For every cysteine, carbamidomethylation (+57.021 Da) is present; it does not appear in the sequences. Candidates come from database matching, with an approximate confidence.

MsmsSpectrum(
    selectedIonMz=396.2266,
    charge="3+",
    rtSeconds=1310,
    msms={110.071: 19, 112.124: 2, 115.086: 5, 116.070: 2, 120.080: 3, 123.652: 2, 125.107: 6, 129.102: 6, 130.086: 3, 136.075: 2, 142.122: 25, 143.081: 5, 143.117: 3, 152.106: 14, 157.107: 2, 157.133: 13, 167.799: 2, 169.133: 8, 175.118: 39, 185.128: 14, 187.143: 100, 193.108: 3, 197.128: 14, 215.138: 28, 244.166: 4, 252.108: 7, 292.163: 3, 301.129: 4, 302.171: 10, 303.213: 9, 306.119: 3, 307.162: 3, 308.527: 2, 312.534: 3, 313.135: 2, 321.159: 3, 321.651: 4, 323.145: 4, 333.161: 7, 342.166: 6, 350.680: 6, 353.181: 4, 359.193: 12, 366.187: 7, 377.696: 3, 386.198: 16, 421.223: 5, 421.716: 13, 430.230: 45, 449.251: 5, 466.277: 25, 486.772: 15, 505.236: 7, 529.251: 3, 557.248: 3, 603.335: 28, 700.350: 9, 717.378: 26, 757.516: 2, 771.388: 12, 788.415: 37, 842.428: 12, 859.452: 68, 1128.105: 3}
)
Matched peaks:
y1 175.118
y2 303.213
y3 466.277
y4 603.335
y4(2+) 302.171
y5 717.378
y5(2+) 359.193
y6 788.415
y7 859.452
y7(2+) 430.230
y8(2+) 486.772
b2 215.138
y1-H2O 157.107
y3-NH3 449.251
y5-NH3 700.350
y5-NH3(2+) 350.680
y6-NH3 771.388
y6-NH3(2+) 386.198
y7-NH3 842.428
y7-NH3(2+) 421.716
b2-H2O 197.128
a2 187.143
AA-CO internal 115.086
AA internal 143.081
IA-CO internal 157.133
IA internal 185.128
NH internal 252.108
YK internal 292.163
HY internal 301.129
ANH internal 323.145
imm H 110.071
imm Y 136.075
First choice: LTIAANHYKR - 0.99
Modifications: none; Molecular formula: C53H87N17O14; Explained intensity: 80%; Bonds covered: 8 of 9; Protein match: DNA 3'-5' helicase (Fjoh_2924, A5FFS5); Taxon: Flavobacterium johnsoniae; Residues the ladder does not order: L1-T2

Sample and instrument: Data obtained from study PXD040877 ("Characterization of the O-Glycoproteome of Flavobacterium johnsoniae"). The sample originates from Flavobacterium johnsoniae UW101. Sample conditions: strain: UW101; extract: SDS-PAGE gel bands, trypsin digest. Enzyme used for proteolysis: trypsin. Spectra from Orbitrap Fusion Lumos.